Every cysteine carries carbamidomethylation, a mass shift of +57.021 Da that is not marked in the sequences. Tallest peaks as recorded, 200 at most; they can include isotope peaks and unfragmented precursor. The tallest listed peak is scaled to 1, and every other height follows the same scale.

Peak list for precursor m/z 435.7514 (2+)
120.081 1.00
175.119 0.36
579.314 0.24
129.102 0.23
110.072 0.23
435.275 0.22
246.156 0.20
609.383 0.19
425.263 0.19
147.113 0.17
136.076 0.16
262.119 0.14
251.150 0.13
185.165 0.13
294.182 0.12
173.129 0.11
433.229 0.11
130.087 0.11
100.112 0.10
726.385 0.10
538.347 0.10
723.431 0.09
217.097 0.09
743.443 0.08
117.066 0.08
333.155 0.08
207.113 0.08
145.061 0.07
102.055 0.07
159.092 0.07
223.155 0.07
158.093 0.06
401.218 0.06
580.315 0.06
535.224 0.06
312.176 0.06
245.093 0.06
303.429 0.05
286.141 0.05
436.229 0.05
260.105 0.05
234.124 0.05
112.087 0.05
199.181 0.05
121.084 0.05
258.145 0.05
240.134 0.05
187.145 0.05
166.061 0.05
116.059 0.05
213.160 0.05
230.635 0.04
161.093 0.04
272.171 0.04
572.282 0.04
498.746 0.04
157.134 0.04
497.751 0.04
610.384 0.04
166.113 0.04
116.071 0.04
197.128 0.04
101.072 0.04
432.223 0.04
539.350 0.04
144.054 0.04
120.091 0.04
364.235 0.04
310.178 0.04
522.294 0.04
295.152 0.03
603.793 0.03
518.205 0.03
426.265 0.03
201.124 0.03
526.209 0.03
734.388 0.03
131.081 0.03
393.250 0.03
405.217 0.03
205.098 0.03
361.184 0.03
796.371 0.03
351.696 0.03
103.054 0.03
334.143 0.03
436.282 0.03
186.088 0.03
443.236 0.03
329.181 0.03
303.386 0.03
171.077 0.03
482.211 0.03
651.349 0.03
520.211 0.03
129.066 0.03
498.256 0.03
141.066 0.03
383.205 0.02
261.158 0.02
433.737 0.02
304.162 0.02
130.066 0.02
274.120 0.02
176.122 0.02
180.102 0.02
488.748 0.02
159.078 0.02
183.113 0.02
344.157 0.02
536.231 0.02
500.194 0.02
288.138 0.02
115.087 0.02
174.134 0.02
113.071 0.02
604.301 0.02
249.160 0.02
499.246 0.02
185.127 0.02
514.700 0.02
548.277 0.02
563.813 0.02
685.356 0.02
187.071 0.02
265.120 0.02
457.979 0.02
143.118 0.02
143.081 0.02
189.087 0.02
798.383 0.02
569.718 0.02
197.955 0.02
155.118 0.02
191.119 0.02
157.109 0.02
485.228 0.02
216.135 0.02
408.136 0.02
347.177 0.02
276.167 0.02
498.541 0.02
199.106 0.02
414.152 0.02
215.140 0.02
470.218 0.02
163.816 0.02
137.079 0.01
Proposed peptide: FNAIIHR, low; else FNALIHR, low
Fragment matches (first sequence): 110.072 (immonium H) | 112.087 (immonium R-NH3) | 120.081 (immonium F) | 121.084 (immonium F M+1) | 157.109 (y1-H2O) | 158.093 (y1-NH3) | 175.119 (y1) | 176.122 (y1 M+1) | 234.124 (a2) | 245.093 (b2-NH3) | 262.119 (b2) | 295.152 (y2-NH3) | 312.176 (y2) | 333.155 (b3) | 364.235 (int IIH) | 425.263 (y3) | 426.265 (y3 M+1) | 435.275 (int AIIH) | 436.282 (int AIIH M+1) | 538.347 (y4) | 539.350 (y4 M+1) | 609.383 (y5) | 610.384 (y5 M+1) | 723.431 (y6)

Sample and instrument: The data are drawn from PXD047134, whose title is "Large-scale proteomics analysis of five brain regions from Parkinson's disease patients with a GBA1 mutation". The sample is from Homo sapiens. Recorded for this sample: material: brain tissue; clinical group: idiopathic Parkinson's disease. Digestion protease: trypsin. The spectra come from Q Exactive HF, and fragmentation was by HCD.